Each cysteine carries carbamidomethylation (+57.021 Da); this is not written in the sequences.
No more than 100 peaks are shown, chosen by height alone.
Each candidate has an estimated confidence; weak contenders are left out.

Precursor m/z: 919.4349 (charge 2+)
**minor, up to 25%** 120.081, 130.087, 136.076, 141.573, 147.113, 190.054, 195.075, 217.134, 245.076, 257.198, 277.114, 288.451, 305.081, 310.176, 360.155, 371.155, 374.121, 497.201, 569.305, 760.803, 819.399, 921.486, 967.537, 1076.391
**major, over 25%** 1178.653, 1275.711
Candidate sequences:
- [Acetyl]-M[Oxidation]DEEPPFNLALNVYK (prob. 0.90)
Molecular formula: C83H124N18O27S
Monoisotopic mass: 1836.8604 Da
Mass error: -2.8 ppm
Share of listed intensity explained: 58%
From protein: Uncharacterized protein (CHLRE_09g402100v5, A8J1J3)
Protein positions: 1-15
Organism: Chlamydomonas reinhardtii
Precursor neutral mass: 1836.855 Da
Marked peaks:
1275.711 y11
1178.653 y10
374.121 int DEE
569.305 int PPFNL
245.076 int DE
190.054 b1
305.081 b2
310.176 y2
147.113 y1
120.081 immonium F
130.087 y1-NH3
136.076 immonium Y

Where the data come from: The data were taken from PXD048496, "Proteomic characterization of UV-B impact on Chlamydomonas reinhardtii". Sample source (organism): Chlamydomonas reinhardtii. Proteins were proteolysed with trypsin. The spectra were recorded on Q Exactive HF.